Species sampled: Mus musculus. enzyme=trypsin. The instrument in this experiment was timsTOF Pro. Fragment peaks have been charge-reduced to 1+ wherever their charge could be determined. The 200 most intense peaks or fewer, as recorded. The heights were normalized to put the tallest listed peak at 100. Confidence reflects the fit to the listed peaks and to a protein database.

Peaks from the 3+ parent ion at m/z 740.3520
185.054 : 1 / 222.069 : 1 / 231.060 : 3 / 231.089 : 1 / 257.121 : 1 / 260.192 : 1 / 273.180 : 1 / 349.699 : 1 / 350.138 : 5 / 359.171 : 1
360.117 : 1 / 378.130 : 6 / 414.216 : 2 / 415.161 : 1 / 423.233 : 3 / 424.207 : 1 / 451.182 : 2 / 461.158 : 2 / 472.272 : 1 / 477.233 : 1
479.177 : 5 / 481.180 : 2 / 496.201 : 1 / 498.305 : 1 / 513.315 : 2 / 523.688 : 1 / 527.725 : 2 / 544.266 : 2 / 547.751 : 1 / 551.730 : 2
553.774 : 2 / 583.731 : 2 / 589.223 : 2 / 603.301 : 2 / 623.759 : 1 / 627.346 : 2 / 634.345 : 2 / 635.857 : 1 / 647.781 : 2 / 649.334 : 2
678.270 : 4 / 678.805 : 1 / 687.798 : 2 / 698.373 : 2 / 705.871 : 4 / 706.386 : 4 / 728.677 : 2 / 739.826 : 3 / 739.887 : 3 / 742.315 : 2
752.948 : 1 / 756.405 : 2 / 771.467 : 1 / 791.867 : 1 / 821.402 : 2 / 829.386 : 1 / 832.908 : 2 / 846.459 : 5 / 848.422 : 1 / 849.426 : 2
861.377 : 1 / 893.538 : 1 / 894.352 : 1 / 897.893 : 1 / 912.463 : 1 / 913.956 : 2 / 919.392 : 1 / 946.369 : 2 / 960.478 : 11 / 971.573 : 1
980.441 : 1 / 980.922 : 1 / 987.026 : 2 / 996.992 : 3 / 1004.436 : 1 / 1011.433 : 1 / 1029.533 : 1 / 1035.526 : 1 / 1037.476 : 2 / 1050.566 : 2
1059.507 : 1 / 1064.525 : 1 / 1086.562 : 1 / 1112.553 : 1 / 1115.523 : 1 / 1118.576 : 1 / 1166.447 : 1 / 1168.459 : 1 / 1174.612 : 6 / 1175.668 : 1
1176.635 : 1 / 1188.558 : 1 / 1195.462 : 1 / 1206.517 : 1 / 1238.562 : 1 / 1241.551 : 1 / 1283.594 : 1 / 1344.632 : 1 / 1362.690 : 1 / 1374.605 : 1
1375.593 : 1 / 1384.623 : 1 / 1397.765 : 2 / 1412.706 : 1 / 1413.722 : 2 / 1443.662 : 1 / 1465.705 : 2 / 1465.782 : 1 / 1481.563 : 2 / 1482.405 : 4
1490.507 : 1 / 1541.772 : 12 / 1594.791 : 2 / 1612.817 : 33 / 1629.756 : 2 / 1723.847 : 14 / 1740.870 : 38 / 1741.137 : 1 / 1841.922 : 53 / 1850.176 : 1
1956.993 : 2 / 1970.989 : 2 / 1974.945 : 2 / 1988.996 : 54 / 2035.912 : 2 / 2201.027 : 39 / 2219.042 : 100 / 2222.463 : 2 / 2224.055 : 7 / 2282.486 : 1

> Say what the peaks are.
b2 = 231.06; y2 = 260.19; y6^2 = 349.70; a3 = 350.14; b3-H2O = 360.12; b3 = 378.13; y7-H2O^2 = 414.22; y7^2 = 423.23; a4 = 451.18; b4-H2O = 461.16; internal K(hib)DF = 477.23; b4 = 479.18; y4 = 498.31; b5-H2O = 589.22; y5 = 627.35; b6 = 678.27; b11-H2O^2 = 678.81; b11^2 = 687.80; y6 = 698.37; y11^2 = 705.87; b14^2 = 861.38; y15-H2O^2 = 912.46; b8 = 946.37; y8 = 960.48; b16^2 = 980.44; y9 = 1174.61; b10-H2O = 1241.55; b11 = 1374.61; y12 = 1541.77; y13-H2O = 1594.79; y13 = 1612.82; y14-NH3 = 1723.85; y14 = 1740.87; y15 = 1841.92; y16-H2O = 1970.99; y16 = 1989.00; parent = 2219.04

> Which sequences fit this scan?
DDFTQAMHVK(hib)DFAETHIK, 0.90

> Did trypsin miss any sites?
Missed cleavages: none.